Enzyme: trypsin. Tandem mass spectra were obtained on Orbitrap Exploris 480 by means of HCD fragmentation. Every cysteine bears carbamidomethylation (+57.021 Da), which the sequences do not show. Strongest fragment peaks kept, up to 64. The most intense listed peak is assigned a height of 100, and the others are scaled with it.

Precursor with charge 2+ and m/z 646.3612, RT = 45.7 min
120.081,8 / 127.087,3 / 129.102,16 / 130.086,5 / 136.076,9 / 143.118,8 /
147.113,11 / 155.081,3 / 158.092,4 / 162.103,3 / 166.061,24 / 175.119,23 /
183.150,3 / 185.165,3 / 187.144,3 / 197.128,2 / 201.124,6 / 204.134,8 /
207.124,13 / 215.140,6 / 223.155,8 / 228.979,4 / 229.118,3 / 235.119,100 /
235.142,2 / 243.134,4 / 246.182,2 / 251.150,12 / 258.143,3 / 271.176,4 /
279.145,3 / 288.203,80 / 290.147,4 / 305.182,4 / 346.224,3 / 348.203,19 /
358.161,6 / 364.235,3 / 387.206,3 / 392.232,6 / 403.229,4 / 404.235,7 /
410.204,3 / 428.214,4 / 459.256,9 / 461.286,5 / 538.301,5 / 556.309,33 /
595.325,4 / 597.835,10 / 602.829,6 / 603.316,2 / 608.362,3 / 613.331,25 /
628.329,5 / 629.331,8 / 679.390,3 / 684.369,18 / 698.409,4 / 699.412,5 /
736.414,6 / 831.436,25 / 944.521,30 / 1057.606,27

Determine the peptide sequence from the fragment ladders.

Precursor: m/z 646.3612; charge: 2+; neutral mass: 1290.708 Da.

The y ions, taken from the C-terminus, build up from water plus a proton (19.018):
y1 147.113: +128.095 = K
y2 204.134: +57.021 = G
y3 305.182: +101.048 = T
y5 459.256: +154.074 = a gap that could be G + P
y6 556.309: +97.053 = P
y7 613.331: +57.022 = G
y8 684.369: +71.038 = A
y9 831.436: +147.067 = F
y10 944.521: +113.085 = L/I
y11 1057.606: +113.085 = L/I
Step from the final y ion to the whole peptide (MH+): 234.11 = a gap that could be A + Y, or F + S, or H + P

b ions read from the N-terminal end; the starting point is a proton (1.007):
b2 235.119: +234.112 = a gap that could be A + Y, or F + S, or H + P
b3 348.203: +113.084 = L/I
b4 461.286: +113.083 = L/I
b5 608.362: +147.076 = F
b6 679.390: +71.028 = A
b7 736.414: +57.024 = G

Result: {234.112}LLFAGP{154.074}TGK, incomplete where a mass is shown. L is written for L/I.

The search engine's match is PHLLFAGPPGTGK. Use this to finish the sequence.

Gap 234.112 -> PH (234.112)
Gap 154.074 -> PG (154.074)
Whole peptide: calculated 1290.708 Da, measured 1290.708.

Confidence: very high, 99%
Ions assigned: 147.113 [y1], 204.134 [y2], 305.182 [y3], 459.256 [y5], 556.309 [y6], 613.331 [y7], 684.369 [y8], 831.436 [y9], 944.521 [y10], 1057.606 [y11], 597.835 [y12++], 235.119 [b2], 348.203 [b3], 461.286 [b4], 608.362 [b5], 679.390 [b6], 736.414 [b7], 129.102 [y1-H2O], 130.086 [y1-NH3], 538.301 [y6-H2O], 595.325 [y7-H2O], 207.124 [a2], 127.087 [int GP-CO], 155.081 [int GP], 223.155 [int HL-CO], 251.150 [int HL], 364.235 [int HLL], 410.204 [int PPGTG], 120.081 [imm(F)]